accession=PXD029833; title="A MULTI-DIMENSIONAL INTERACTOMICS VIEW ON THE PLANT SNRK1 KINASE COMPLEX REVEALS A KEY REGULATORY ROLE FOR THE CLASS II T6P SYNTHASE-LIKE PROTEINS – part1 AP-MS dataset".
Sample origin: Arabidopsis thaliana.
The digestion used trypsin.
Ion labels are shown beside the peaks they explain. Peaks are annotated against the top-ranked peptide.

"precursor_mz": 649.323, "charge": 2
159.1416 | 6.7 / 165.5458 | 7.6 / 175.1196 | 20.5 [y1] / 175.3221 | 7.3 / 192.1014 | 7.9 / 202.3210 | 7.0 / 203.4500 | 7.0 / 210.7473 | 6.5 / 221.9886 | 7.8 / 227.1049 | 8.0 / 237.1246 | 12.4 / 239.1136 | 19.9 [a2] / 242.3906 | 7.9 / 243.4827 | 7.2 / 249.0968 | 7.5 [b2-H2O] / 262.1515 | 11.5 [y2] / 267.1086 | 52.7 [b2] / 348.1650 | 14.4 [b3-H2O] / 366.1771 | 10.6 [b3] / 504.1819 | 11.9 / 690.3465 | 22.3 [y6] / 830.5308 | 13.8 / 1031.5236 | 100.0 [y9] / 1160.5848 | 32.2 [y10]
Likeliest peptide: HEVEIGELESR (prob. 0.99)
Modifications: none; Explained intensity: 71%; Observed mass: 1296.631 Da